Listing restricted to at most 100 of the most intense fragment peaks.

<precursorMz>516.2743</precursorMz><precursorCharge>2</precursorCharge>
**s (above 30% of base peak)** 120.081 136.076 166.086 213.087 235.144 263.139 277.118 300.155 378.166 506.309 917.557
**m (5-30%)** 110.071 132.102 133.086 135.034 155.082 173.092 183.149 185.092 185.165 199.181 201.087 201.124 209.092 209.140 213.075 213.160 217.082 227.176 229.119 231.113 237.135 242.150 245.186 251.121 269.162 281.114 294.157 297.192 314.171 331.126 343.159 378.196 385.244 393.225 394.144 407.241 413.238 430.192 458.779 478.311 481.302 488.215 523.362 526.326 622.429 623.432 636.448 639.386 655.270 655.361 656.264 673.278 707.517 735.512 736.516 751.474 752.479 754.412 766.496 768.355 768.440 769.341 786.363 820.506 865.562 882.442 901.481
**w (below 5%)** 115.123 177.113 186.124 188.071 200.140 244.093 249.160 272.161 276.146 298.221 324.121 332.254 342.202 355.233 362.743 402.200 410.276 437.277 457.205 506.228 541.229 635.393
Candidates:
* AEVLLQPDF (99%)
Chemical formula: C48H74N10O15
Calculated monoisotopic mass: 1030.5335 Da
Precursor mass error: +0.5 ppm
Share of listed intensity explained: 28%
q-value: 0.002
Stretches of unproven order: A1-E2
Explained peaks: 166.086 = y1, 281.114 = y2, 378.166 = y3, 506.228 = y4, 201.087 = b2, 300.155 = b3, 413.238 = b4, 526.326 = b5, 488.215 = y4-H2O, 173.092 = a2, 272.161 = a3, 385.244 = a4, 342.202 = EVL internal, 355.233 = LLQ internal, 120.081 = immonium F
Another precursor seems to contribute: LPAKILVEF, 2+, precursor 515.32. Ions: 410.276 = b4, 523.362 = b5, 636.448 = b6, 735.512 = b7

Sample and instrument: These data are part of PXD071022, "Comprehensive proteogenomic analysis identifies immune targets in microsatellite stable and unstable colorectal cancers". Sample organism: Homo sapiens. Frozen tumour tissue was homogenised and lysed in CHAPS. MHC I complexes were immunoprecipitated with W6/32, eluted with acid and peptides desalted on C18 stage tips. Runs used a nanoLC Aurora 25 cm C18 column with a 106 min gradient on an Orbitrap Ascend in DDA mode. Conditions of this sample: material: primary tumor tissue (sigmoid colon); clinical group: colon adenocarcinoma; extract: HLA class I peptides (W6/32 immunoprecipitation). These peptides were analyzed without prior protease digestion. Data were collected on Orbitrap Ascend.